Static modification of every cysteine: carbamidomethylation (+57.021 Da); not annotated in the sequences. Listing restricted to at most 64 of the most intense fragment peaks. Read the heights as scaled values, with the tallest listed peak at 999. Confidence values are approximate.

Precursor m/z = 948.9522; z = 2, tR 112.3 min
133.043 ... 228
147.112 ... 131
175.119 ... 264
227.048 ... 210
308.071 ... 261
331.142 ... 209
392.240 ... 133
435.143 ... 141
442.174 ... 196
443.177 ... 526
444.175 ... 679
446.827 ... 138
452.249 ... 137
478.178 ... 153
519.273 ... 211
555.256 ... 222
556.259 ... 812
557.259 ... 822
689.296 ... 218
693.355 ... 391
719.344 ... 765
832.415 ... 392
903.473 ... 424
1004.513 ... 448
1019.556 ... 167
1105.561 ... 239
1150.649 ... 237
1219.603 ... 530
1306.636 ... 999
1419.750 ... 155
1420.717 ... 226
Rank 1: AVCM(ox)LSNTTAIAEAW(ox)AR - moderate
Measured neutral mass: 1895.890 Da
Fragment matches:
  133.043 imm. C(cam)
  175.119 y1
  308.071 int. CM(ox)
  331.142 b3
  478.178 b4
  519.273 y4
  719.344 y6
  903.473 y8
  1004.513 y9
  1105.561 y10
  1219.603 y11
  1306.636 y12

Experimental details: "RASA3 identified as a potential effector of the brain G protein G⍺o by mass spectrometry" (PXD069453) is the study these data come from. Sample: Mus musculus. The study asks whether activated Gαo directly binds effector proteins in the brain. Gαo complexes were immunopurified from mouse brain lysates pretreated with GDP or GTPγS, with control IgG immunoprecipitations as negative controls, in triplicate, and analysed by LC-MS/MS to find proteins enriched with active Gαo. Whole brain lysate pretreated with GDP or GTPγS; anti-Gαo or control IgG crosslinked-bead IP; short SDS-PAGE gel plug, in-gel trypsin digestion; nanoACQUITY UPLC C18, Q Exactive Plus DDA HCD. Recorded for this sample: material: whole brain lysate immunoprecipitate; treatment: anti-Gαo IP, GTPγS; dose: 100 µM nucleotide; extract: gel plug in-gel tryptic digest. Enzyme: trypsin. Spectrometer: Q Exactive Plus.